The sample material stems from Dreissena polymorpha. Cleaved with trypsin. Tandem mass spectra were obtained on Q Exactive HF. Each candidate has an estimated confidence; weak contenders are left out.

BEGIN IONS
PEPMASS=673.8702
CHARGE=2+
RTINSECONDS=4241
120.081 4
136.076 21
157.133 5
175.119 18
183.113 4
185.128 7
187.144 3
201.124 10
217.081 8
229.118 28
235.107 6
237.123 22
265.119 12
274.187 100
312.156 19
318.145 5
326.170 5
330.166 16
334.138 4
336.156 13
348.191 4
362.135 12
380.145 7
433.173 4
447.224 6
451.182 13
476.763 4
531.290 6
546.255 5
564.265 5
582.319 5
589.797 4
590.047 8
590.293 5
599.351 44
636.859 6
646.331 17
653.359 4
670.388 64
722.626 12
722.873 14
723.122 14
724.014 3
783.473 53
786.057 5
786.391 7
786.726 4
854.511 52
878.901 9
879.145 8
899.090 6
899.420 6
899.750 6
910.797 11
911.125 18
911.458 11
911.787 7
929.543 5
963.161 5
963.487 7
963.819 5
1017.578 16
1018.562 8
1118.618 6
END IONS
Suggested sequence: LDTYAIAPIDVR (0.99)
Molecular formula: C61H99N15O19
Error: +1.2 ppm
Cleavages seen: 8 of 11
Neutral mass: 1345.726 Da
Residues whose order the peaks leave open: L1-D2, P8-D10
What each peak is: {"Y immonium": 136.08, "int AI-CO": 157.13, "y1": 175.12, "int AI": 185.13, "a2": 201.12, "int DT": 217.08, "b2": 229.12, "int YA": 235.11, "int TY-CO": 237.12, "int TY": 265.12, "y2": 274.19, "b3-H2O": 312.16, "int TYA-H2O": 318.15, "int PID": 326.17, "b3": 330.17, "int TYA": 336.16, "int YAI": 348.19, "int DTY-H2O": 362.14, "int DTY": 380.15, "int DTYA": 451.18, "b5-H2O": 546.26, "b5": 564.27, "y5-NH3": 582.32, "y5": 599.35, "y6-NH3": 653.36, "y6": 670.39, "y7": 783.47, "y8": 854.51, "y9": 1017.58, "y10": 1118.62}